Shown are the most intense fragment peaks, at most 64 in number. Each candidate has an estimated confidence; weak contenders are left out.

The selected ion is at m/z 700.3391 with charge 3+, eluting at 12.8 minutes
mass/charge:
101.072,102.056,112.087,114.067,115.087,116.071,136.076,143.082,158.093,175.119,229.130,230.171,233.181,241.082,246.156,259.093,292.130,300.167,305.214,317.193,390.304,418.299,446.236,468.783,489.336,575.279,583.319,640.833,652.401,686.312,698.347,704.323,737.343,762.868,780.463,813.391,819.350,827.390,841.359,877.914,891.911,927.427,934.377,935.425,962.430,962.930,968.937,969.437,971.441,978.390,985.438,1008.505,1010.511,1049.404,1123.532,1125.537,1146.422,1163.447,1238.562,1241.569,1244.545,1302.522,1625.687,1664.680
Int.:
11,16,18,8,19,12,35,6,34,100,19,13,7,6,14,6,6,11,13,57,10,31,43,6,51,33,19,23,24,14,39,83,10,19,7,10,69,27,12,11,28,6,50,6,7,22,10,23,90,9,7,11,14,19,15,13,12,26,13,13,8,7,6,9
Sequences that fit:
1. [TMTpro]-IAYQRNDDDEEEAAR - 99%
Calculated mass: 2097.9888 Da | Matched intensity: 76% | Protein match: Caldesmon 1 (Cald1, E9QA15) | Protein's organism: Mus musculus | Residues whose order the peaks leave open: none
Matched peaks:
ion	m/z
y(1) +R	175.119
y(2) +A	246.156
y(3) +A	317.193
y(4) +E	446.236
y(5) +E	575.279
y(6) +E	704.323
y(7) +D	819.350
y(8) +D	934.377
y(9) +D	1049.404
y(10) +N	1163.447
y(14)++	841.359
b(1) +[TMTpro]-I	418.299
b(2) +A	489.336
b(3) +Y	652.401
b(4) +Q	780.463
b(5)++ +R	468.783
b(7)++ +ND	583.319
b(8)++ +D	640.833
b(9)++ +D	698.347
b(10)++ +E	762.868
b(11)++ +E	827.390
b(12)++ +E	891.911
b(13)++ +A	927.427
y(1)-NH3	158.093
y(2)-NH3	229.130
y(3)-NH3	300.167
y(6)-H2O	686.312
y(10)-NH3	1146.422
y(11)-NH3	1302.522
y(14)-NH3	1664.680
a(1)	390.304
internal-AA-CO	115.087
internal-AA	143.082
internal-EE-H2O	241.082
internal-EE	259.093
internal-YQ	292.130
immonium Q	101.072
immonium E	102.056
immonium R-NH3	112.087
immonium Y	136.076
tag ion	305.214

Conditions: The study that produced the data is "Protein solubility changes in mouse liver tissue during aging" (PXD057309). Taxon: Mus musculus. The study examines how protein solubility changes in mouse liver with age, profiling soluble and insoluble (insolubilome) protein fractions. Liver tissue fractions from mice of different ages were TMT 18-plex labelled, pooled and fractionated, so each run holds all conditions. Experimental condition: run type: fraction series; material: liver; fraction: 15. The protease used was trypsin. The peptide ions were fragmented by HCD; the mass spectrometer was Orbitrap Exploris 480.